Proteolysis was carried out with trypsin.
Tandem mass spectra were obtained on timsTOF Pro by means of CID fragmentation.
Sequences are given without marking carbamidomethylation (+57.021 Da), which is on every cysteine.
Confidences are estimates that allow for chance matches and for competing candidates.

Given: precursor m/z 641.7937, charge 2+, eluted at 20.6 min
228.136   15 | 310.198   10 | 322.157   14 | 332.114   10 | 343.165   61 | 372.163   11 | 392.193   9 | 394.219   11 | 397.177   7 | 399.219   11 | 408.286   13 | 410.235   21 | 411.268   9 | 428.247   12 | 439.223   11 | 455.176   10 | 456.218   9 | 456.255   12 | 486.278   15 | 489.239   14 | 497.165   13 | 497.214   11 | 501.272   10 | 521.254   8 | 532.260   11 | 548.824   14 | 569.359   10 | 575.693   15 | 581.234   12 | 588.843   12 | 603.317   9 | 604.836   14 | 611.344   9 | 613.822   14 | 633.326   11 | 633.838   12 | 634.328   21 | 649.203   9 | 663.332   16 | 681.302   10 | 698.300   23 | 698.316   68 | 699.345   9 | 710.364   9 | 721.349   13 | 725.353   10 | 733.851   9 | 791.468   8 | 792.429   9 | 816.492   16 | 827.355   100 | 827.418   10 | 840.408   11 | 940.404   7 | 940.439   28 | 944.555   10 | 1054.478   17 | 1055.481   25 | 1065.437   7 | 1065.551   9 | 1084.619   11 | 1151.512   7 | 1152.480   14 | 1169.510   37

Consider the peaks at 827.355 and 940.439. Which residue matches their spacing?
It works out to 113.084, which fits leucine or isoleucine (L/I) (residue mass 113.084).

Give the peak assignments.
y3 +EYK at 439.223, y6 +GSD at 698.300, y7 +E at 827.355, y8 +L at 940.439, y9 +N at 1054.478, y10 +D at 1169.510, b3 +IDN at 343.165, b4 +L at 456.255, y10-H2O at 1151.512, y10-NH3 at 1152.480, internal-SDE at 332.114

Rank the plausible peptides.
{"IDNLEGSDEYK": "99%"}

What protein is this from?
Polyribonucleotide nucleotidyltransferase 1, chloroplastic (PNP1, Q8GZQ3), residues 497 to 507 (other genes whose proteins hold it: 2).

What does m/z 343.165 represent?
That peak, m/z 343.165, is b3: the first 3 residues (IDN), charge 1+.

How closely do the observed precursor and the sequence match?
The m/z should be 641.7935 in theory, so the error is +0.3 ppm.